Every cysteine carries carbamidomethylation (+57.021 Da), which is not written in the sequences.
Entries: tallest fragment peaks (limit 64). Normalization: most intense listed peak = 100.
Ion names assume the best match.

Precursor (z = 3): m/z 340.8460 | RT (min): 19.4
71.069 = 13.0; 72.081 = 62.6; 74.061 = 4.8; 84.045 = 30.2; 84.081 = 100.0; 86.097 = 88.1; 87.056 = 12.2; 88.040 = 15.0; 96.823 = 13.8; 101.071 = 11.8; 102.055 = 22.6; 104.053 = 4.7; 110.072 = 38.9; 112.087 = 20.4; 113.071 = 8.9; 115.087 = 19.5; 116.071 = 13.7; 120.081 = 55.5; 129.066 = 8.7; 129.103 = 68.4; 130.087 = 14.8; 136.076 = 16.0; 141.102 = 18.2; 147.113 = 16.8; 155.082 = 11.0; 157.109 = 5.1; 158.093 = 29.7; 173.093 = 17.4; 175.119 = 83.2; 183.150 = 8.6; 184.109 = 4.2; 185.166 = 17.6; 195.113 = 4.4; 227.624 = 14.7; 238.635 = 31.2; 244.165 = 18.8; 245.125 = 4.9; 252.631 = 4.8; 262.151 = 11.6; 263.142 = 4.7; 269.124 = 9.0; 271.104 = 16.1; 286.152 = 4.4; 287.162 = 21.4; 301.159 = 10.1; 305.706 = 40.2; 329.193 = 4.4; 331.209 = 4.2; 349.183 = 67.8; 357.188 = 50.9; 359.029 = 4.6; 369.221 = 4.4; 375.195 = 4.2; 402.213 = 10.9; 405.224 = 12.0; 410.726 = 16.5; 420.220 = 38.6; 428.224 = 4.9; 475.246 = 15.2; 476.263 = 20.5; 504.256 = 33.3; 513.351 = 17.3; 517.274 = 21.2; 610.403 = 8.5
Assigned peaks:
| m/z | ion |
|---|---|
| 175.12 | y1 |
| 349.18 | y3 |
| 120.08 | F immonium |
| 357.19 | b3 |
| 420.22 | y4 |
| 504.26 | b4 |
| 84.05 | E-H2O immonium |
| 158.09 | y1-NH3 |
| 102.06 | E immonium |
| 517.27 | y5 |
| 476.26 | a4 |
| 112.09 | R-NH3 immonium |
| 173.09 | a2 |
| 410.73 | y7++ |
| 475.25 | y8++ |
| 262.15 | y2 |
| 402.21 | y4-H2O |
| 301.16 | b5++ |
| 157.11 | y1-H2O |
| 245.13 | y2-NH3 |
| 252.63 | b4++ |
| 329.19 | a3 |
Sequence: AERFPASSR (confidence 99%)
Modified residues: none
Elemental formula: C43H69N15O14
Calculated monoisotopic mass: 1019.5148 Da
Precursor mass error: +1.3 ppm
From protein: LIM domain-binding protein 3 (LDB3, O75112)
Observed mass: 1019.516 Da

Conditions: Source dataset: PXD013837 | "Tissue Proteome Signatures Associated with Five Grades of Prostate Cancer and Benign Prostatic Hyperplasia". The biological source of the sample is Homo sapiens. The sample: material: prostate tissue; clinical group: benign prostatic hyperplasia. Digested with trypsin. Run on Q Exactive, fragmented with HCD.